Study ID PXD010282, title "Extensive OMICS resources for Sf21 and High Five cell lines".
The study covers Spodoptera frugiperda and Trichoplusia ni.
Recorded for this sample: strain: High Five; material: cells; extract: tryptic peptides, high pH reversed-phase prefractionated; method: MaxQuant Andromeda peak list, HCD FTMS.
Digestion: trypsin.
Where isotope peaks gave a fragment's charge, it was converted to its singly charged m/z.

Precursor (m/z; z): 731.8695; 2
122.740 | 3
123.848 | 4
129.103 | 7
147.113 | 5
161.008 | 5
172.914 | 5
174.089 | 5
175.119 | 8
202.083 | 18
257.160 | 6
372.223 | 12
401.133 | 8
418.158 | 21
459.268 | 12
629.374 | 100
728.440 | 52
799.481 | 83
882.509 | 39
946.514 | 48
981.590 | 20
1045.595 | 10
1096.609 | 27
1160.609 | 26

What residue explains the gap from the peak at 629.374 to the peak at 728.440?
Measured gap 99.066 versus residue mass 99.068: a match to valine (V).

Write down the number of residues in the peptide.
Residues: 14.

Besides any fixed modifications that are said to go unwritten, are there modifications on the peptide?
Yes, the peptide carries oxidation on M6.

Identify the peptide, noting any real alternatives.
{"NSTDVM(+15.99)AVGLNAVR": "very strong, 99%"}

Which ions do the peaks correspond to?
- a2, 174.09
- y1, 175.12
- b2, 202.08
- y2-NH3, 257.16
- b4-NH3, 401.13
- b4, 418.16
- y4, 459.27
- y6, 629.37
- y7, 728.44
- y8, 799.48
- y9, 946.51
- y10-CH4SO, 981.59
- y11-CH4SO, 1096.61
- y11, 1160.61

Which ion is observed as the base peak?
You are looking at y6 at m/z 629.374, which corresponds to the last 6 residues (GLNAVR), charge 1+.

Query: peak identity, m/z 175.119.
The peak at m/z 175.119 is assigned to y1, which represents the last residue (R), charge 1+.

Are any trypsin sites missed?
No.